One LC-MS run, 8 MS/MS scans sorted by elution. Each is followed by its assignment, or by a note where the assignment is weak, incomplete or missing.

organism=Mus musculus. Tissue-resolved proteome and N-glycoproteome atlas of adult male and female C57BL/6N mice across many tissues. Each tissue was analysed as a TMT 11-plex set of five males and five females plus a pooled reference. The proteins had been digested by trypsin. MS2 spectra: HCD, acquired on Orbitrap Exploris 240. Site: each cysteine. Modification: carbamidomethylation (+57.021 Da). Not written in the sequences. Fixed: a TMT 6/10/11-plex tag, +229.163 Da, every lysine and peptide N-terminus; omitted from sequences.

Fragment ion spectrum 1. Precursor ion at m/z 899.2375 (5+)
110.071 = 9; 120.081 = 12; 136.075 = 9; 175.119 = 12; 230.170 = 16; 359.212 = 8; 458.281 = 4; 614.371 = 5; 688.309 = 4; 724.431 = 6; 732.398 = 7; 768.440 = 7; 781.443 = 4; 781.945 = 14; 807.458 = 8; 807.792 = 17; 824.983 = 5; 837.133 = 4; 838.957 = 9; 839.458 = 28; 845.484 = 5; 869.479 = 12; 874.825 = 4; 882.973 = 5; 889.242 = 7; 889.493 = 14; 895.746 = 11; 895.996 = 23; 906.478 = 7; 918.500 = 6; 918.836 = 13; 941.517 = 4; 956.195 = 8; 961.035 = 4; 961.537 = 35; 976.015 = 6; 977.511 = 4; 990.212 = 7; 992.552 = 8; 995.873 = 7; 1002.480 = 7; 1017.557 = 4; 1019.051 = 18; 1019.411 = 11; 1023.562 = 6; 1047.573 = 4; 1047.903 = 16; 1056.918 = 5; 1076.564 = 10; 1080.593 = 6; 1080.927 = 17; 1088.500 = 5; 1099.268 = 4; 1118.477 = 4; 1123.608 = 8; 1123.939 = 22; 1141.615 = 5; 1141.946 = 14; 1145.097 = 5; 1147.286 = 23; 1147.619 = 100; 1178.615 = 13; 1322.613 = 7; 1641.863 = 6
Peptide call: DDNNESDVVESLDEIYHTGTFAQIHEMQDLGDKLR (low)
Ion assignments: 110.07 -> Imm-H | 120.08 -> Imm-F | 136.08 -> Imm-Y | 175.12 -> y1 | 230.17 -> cleaved tag | 688.31 -> b4 | 906.48 -> y13^2 | 1019.41 -> b7 | 1118.48 -> b8 | 1145.10 -> y18^2

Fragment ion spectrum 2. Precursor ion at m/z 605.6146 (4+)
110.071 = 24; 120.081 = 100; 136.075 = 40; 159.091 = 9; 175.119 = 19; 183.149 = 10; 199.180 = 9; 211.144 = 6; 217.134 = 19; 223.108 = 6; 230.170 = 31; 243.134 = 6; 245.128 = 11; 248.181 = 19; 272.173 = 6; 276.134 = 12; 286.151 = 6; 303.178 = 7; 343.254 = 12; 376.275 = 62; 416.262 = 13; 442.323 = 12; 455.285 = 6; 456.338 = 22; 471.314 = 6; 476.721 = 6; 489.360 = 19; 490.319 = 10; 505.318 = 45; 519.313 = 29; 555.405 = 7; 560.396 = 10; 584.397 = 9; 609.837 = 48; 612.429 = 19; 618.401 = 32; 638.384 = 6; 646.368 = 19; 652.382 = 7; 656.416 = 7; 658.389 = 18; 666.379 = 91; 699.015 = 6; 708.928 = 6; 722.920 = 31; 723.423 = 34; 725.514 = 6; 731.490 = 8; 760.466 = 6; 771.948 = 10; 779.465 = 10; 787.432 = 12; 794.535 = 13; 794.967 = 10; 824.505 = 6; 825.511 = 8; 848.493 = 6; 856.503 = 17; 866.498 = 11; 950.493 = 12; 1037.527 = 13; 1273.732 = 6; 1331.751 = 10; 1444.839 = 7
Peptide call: FSARPSTIELIPFIIEK (fairly high)
Formula: C109[13C]8H189N23[15N]2O29
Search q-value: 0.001
From protein: 2-hydroxyacyl-CoA lyase 1 (Hacl1, Q9QXE0)
Ion assignments: 120.08 -> Imm-F | 183.15 -> IP-CO internal | 211.14 -> IP internal | 217.13 -> PF-CO internal | 230.17 -> cleaved tag | 243.13 -> IE internal | 245.13 -> PF internal | 376.28 -> y1 | 505.32 -> y2 | 609.84 -> b9^2 | 618.40 -> y3 | 666.38 -> b10^2 | 722.92 -> b11^2 | 723.42 -> b11^2 iso1 | 731.49 -> y4 | 856.50 -> y13-NH3^2 | 1331.75 -> b10 | 1444.84 -> b11

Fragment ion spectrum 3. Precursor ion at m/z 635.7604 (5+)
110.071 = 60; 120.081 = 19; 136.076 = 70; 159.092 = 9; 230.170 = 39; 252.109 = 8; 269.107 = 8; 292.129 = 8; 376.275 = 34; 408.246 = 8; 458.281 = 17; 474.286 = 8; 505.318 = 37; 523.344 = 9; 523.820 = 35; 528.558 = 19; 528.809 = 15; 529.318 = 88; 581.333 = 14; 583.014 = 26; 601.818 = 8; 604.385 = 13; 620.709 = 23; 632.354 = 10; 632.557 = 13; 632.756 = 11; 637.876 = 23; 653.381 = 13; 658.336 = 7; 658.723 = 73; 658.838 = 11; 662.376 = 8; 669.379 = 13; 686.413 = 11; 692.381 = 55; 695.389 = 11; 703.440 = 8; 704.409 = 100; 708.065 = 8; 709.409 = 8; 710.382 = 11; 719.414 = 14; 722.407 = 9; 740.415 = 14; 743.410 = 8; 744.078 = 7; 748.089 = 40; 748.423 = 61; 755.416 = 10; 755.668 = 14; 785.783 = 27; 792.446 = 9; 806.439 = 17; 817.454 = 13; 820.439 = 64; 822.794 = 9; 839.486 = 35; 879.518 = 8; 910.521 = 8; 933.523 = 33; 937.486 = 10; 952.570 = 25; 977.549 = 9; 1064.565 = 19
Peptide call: DIAYQLMHNIKDIDVIMGGGRK (high)
Formula: C132[13C]12H239N34[15N]3O38S2
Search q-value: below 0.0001
Ion assignments: 110.07 -> Imm-H | 136.08 -> Imm-Y | 230.17 -> cleaved tag | 252.11 -> HN internal | 269.11 -> MH internal | 292.13 -> YQ internal | 376.28 -> y1 | 458.28 -> b2 | 474.29 -> y7^2 | 523.82 -> y8^2 | 529.32 -> b3 | 581.33 -> y9^2 | 583.01 -> y12^3 | 620.71 -> y13^3 | 632.35 -> p-NH3^5 | 632.56 -> p-NH3^5 iso1 | 632.76 -> p-NH3^5 iso2 | 637.88 -> y10^2 | 658.34 -> b9^2 | 658.72 -> y14^3 | 658.84 -> b9^2 iso1 | 686.41 -> y5-NH3 | 692.38 -> b4 | 695.39 -> y11^2 | 703.44 -> y5 | 704.41 -> y15^3 | 710.38 -> b14^3 | 743.41 -> b15^3 | 748.09 -> y16^3 | 748.42 -> y16^3 iso1 | 785.78 -> y17^3 | 792.45 -> a5 | 817.45 -> y6-NH3 | 820.44 -> b5 | 933.52 -> b6 | 1064.57 -> b7

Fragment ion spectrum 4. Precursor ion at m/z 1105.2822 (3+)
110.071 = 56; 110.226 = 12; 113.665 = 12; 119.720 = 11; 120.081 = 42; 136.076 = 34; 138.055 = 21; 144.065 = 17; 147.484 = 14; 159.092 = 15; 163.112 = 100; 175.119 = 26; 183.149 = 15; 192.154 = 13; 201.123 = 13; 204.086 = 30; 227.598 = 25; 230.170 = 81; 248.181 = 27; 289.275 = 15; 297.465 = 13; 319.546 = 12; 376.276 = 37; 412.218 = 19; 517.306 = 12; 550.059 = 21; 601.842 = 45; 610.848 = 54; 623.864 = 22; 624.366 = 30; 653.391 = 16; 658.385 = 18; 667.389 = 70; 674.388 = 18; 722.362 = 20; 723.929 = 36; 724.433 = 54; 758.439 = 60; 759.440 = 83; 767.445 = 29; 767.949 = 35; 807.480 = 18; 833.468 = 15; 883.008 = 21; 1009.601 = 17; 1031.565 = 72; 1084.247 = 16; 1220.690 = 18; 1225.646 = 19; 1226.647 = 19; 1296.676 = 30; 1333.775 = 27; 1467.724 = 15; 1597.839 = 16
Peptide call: KQDTTSTIISIASNVAGHPLVWDFVR (fairly high)
Formula: C144[13C]8H243N37[15N]2O43
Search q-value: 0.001
From protein: Aminopeptidase N (Anpep, P97449)
Ion assignments: 110.07 -> Imm-H | 120.08 -> Imm-F | 159.09 -> Imm-W | 175.12 -> y1 | 201.12 -> IS internal | 230.17 -> cleaved tag | 601.84 -> b7-H2O^2 | 610.85 -> b7^2 | 658.39 -> b8-H2O^2 | 667.39 -> b8^2 | 722.36 -> y5 | 723.93 -> b9^2 | 724.43 -> b9^2 iso1 | 758.44 -> b10-H2O^2 | 767.45 -> b10^2 | 767.95 -> b10^2 iso1 | 1031.57 -> y8 | 1220.69 -> b7 | 1225.65 -> y10 | 1226.65 -> y10 iso1 | 1296.68 -> y11 | 1333.78 -> b8

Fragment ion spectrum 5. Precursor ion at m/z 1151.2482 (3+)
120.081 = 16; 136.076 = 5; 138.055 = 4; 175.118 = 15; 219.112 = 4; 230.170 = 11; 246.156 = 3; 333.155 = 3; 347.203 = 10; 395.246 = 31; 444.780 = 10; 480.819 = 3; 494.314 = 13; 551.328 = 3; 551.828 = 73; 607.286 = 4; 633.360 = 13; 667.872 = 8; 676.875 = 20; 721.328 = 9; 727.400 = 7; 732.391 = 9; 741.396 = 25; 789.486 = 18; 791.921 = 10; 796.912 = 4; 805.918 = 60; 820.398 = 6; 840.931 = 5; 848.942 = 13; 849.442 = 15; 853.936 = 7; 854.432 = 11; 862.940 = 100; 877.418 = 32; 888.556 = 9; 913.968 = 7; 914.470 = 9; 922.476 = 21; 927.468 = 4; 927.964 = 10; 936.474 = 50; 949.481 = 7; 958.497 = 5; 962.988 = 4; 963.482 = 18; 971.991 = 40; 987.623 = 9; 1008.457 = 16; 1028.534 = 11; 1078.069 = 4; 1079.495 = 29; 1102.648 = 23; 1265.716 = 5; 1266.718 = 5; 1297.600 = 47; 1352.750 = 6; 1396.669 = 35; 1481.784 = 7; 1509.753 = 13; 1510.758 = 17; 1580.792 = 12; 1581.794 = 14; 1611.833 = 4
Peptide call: SKDVVDYSEENFAIVFAAMGVNMETAR (high)
Formula: C146[13C]8H241N35[15N]2O48S2
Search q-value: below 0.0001
From protein: V-type proton ATPase subunit B, brain isoform (Atp6v1b2, P62814)
Ion assignments: 120.08 -> Imm-F | 136.08 -> Imm-Y | 175.12 -> y1 | 219.11 -> FA internal | 230.17 -> cleaved tag | 246.16 -> y2 | 333.16 -> NFA internal | 347.20 -> y3 | 395.25 -> b3^2 | 444.78 -> b4^2 | 494.31 -> b5^2 | 551.83 -> b6^2 | 607.29 -> y5 | 633.36 -> b7^2 | 667.87 -> b8-H2O^2 | 676.88 -> b8^2 | 721.33 -> y6 | 732.39 -> b9-H2O^2 | 741.40 -> b9^2 | 789.49 -> b3 | 796.91 -> b10-H2O^2 | 805.92 -> b10^2 | 820.40 -> y7 | 853.94 -> b11-H2O^2 | 854.43 -> b11-NH3^2 | 862.94 -> b11^2 | 877.42 -> y8 | 888.56 -> b4 | 927.47 -> b12-H2O^2 | 927.96 -> b12-NH3^2 | 936.47 -> b12^2 | 962.99 -> b13-H2O^2 | 963.48 -> b13-NH3^2 | 971.99 -> b13^2 | 987.62 -> b5 | 1008.46 -> y9 | 1028.53 -> b14^2 | 1078.07 -> b15^2 | 1079.50 -> y10 | 1102.65 -> b6 | 1265.72 -> b7 | 1266.72 -> b7 iso1 | 1297.60 -> y12 | 1352.75 -> b8 | 1396.67 -> y13 | 1481.78 -> b9 | 1509.75 -> y14 | 1510.76 -> y14 iso1 | 1580.79 -> y15 | 1581.79 -> y15 iso1

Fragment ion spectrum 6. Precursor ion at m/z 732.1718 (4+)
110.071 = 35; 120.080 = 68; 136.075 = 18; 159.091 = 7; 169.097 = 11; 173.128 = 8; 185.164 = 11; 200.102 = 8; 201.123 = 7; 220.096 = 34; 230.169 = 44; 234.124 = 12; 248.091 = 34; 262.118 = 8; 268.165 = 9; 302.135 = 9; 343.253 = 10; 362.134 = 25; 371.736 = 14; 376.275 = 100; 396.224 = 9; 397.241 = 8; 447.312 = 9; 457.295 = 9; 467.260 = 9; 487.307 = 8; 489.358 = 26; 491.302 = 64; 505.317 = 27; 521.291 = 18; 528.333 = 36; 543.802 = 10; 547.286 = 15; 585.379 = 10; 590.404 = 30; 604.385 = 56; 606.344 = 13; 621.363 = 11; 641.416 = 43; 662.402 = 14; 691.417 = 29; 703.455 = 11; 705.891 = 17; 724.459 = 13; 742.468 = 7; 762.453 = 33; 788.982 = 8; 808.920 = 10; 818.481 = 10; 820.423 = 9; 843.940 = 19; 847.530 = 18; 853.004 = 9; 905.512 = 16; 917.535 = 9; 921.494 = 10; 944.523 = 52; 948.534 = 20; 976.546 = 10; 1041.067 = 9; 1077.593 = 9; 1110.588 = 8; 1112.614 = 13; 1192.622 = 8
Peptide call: LFMLLLEKEEQMDGTVTLK (fairly high)
Formula: C124[13C]12H228N25[15N]3O37S2
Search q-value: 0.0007
From protein: DNA damage-binding protein 1 (Ddb1, Q3U1J4)
Ion assignments: 120.08 -> Imm-F | 230.17 -> cleaved tag | 343.25 -> b1 | 376.28 -> y1 | 489.36 -> y2 | 590.40 -> y3 | 621.36 -> b3 | 847.53 -> b5 | 853.00 -> b10^2 | 1110.59 -> b15-NH3^2

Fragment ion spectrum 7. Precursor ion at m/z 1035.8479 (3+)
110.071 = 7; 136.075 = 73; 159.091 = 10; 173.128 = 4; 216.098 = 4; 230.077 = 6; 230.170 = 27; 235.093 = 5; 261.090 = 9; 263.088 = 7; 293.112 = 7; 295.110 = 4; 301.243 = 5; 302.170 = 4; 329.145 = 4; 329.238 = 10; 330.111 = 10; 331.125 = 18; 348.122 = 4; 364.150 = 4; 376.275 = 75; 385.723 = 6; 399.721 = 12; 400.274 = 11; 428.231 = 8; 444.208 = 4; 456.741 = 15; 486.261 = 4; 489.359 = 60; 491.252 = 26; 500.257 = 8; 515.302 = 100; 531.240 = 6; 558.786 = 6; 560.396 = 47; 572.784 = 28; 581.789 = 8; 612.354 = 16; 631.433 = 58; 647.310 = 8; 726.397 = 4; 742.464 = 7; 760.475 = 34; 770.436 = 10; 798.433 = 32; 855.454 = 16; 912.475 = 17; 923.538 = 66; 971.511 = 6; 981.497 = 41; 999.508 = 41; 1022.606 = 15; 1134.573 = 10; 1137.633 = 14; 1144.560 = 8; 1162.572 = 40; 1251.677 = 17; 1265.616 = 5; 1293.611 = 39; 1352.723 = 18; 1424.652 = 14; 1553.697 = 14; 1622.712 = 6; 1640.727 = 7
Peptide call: VADPWGGSYMMESLTNDVYEAALK (high)
Formula: C133[13C]8H215N29[15N]2O43S2
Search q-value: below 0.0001
From protein: Methylmalonyl-CoA mutase, mitochondrial (Mmut, P16332)
Ion assignments: 136.08 -> Imm-Y | 159.09 -> Imm-W | 216.10 -> TN internal | 230.08 -> ND internal | 230.17 -> cleaved tag | 235.09 -> MM-CO internal | 261.09 -> ME internal | 263.09 -> MM internal | 293.11 -> YE internal | 295.11 -> YM internal | 301.24 -> a1 | 302.17 -> SLT internal | 329.15 -> NDV internal | 329.24 -> b1 | 330.11 -> MES-H2O internal | 331.13 -> TND internal | 348.12 -> MES internal | 364.15 -> YEA internal | 376.28 -> y1 | 400.27 -> b2 | 444.21 -> LTND internal | 489.36 -> y2 | 515.30 -> b3 | 560.40 -> y3 | 612.35 -> b4 | 631.43 -> y4 | 742.46 -> y5-H2O | 760.48 -> y5 | 770.44 -> a5 | 798.43 -> b5 | 855.45 -> b6 | 912.48 -> b7 | 923.54 -> y6 | 971.51 -> a8 | 981.50 -> b8-H2O | 999.51 -> b8 | 1022.61 -> y7 | 1134.57 -> a9 | 1137.63 -> y8 | 1144.56 -> b9-H2O | 1162.57 -> b9 | 1251.68 -> y9 | 1265.62 -> a10 | 1293.61 -> b10 | 1352.72 -> y10 | 1424.65 -> b11 | 1553.70 -> b12 | 1622.71 -> b13-H2O | 1640.73 -> b13

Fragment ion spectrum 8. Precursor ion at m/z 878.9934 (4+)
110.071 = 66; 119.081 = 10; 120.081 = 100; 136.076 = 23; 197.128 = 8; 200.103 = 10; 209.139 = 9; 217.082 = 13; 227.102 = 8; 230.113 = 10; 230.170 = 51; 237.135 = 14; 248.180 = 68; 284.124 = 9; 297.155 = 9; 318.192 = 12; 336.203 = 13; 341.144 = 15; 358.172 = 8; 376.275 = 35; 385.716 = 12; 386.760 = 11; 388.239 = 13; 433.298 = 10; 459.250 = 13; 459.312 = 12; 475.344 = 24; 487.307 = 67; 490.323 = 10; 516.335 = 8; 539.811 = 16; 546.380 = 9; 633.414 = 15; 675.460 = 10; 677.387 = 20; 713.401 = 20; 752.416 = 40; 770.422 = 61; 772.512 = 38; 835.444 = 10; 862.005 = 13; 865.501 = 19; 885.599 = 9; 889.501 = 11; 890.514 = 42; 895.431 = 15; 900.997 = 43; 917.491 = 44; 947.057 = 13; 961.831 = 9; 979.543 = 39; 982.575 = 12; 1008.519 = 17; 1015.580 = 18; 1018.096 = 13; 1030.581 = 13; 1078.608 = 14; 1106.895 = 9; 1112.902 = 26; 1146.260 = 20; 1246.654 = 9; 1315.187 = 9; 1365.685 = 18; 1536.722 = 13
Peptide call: FLFDLNVDDGLAALGYSKDDIPSLVK (high)
Formula: C154[13C]12H261N32[15N]3O47
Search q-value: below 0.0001
From protein: Hydroxyacid-oxoacid transhydrogenase, mitochondrial (Adhfe1, Q8R0N6)
Ion assignments: 120.08 -> Imm-F | 136.08 -> Imm-Y | 230.17 -> cleaved tag | 376.28 -> y1 | 386.76 -> y5^2 | 475.34 -> y2 | 490.32 -> b2 | 675.46 -> y4 | 752.42 -> b4 | 772.51 -> y5 | 862.01 -> y11^2 | 865.50 -> b5 | 885.60 -> y6 | 890.51 -> y12^2 | 947.06 -> y13^2 | 979.54 -> b6 | 982.58 -> y14^2 | 1018.10 -> y15^2 | 1078.61 -> b7 | 1365.69 -> b10